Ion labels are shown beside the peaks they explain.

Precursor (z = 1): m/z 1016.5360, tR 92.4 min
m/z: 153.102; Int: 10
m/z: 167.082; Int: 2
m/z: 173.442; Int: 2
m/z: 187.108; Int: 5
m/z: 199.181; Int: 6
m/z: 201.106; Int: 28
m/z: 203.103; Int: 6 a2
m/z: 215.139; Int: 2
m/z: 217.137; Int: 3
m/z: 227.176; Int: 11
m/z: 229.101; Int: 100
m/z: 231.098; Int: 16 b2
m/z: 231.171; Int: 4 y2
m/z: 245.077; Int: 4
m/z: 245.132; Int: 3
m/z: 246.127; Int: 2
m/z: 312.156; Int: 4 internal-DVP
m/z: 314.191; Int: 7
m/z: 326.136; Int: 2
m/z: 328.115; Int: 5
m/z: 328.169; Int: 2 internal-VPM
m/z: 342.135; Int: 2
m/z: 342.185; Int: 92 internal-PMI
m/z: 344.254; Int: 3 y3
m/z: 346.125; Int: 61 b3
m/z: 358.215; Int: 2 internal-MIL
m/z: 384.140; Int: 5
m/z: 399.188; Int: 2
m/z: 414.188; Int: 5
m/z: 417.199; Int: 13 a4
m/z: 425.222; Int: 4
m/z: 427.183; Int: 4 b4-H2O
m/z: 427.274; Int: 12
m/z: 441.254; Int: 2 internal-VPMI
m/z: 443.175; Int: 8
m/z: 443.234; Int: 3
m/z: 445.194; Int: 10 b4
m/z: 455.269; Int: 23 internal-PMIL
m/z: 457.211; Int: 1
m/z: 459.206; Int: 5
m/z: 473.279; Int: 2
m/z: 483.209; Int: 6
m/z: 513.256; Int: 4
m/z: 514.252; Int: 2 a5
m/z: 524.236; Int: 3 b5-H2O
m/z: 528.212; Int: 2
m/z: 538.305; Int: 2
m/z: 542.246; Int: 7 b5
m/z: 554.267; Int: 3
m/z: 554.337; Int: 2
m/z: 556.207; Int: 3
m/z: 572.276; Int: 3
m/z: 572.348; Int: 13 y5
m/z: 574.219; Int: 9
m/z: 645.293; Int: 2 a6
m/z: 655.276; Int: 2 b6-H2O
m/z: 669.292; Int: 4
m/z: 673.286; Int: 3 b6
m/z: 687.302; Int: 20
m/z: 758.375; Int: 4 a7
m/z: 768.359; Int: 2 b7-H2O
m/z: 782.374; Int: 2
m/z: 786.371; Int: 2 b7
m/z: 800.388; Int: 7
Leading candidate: TEDVPMILV (firm)
Mods: none
Calculated monoisotopic mass: 1015.5260 Da
Error: +2.7 ppm
Share of listed intensity explained: 48%
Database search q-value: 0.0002
From protein: Ras-related protein Rap-1A (RAP1A, P62834)
Position in protein: 106-114
Taxon: Homo sapiens
Observed mass: 1015.529 Da
Residues whose order the peaks leave open: T1-E2, L8-V9

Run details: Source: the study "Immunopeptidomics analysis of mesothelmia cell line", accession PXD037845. Species: Homo sapiens. The experiment did not involve protease digestion of the sample. Data were collected on Orbitrap Fusion.